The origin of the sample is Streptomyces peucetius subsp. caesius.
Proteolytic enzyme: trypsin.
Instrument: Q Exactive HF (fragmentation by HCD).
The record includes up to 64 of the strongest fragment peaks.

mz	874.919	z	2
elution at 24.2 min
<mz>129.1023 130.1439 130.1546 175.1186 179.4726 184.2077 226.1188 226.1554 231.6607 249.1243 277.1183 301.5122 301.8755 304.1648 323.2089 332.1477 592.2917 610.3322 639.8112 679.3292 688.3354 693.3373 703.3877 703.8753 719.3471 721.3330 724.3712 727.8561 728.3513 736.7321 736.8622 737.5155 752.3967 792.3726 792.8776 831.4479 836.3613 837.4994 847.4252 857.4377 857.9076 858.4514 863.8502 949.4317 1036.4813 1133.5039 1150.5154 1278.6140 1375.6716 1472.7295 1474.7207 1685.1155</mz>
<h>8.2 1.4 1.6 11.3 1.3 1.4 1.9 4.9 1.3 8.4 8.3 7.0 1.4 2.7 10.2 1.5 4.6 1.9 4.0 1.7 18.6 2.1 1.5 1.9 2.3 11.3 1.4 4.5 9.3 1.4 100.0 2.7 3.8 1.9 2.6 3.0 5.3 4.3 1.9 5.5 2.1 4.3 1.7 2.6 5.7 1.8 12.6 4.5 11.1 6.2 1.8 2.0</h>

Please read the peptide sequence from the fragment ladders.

Given a precursor m/z of 874.919 and a charge of 2+, the neutral mass equals 1747.823 Da.

Reading the y ions from the C-terminus, with water plus a proton (19.018) as the start:
y1 175.1186: +156.1008 = R
y2 304.1648: +129.0462 = E
y4 592.2917: +288.1269 = perhaps C(+57.02) + K (order unknown)
y5 721.3330: +129.0413 = E
y6 836.3613: +115.0283 = D
y7 949.4317: +113.0704 = L/I
y8 1036.4813: +87.0496 = S
y9 1150.5154: +114.0341 = N
y10 1278.6140: +128.0986 = K
y11 1375.6716: +97.0576 = P
y12 1472.7295: +97.0579 = P
From the end of the y ladder to the whole peptide (MH+): 276.10 = perhaps E + F (order unknown)

From these steps alone: [276.10]PPKNSLDE[288.1269]ER. Leu and Ile weigh the same, so both are written L.

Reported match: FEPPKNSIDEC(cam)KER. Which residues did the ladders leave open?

276.10 Da is FE, whose residues add up to 276.111.
288.1269 Da is C(cam)K, whose residues add up to 288.126.
Its calculated mass is 1747.820 Da, and the precursor gives 1747.823.

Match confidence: secure
Ions assigned: {"175.1186": "y1+", "226.1554": "internal PK", "249.1243": "a2+", "277.1183": "b2+", "304.1648": "y2+", "323.2089": "internal PPK", "592.2917": "y4+", "639.8112": "y10++", "679.3292": "y11-H2O++", "688.3354": "y11++", "721.3330": "y5+", "727.8561": "y12-H2O++", "728.3513": "y12-NH3++", "736.8622": "y12++", "792.3726": "y13-H2O++", "792.8776": "y13-NH3++", "836.3613": "y6+", "949.4317": "y7+", "1036.4813": "y8+", "1133.5039": "y9-NH3+", "1150.5154": "y9+", "1278.6140": "y10+", "1375.6716": "y11+", "1472.7295": "y12+"}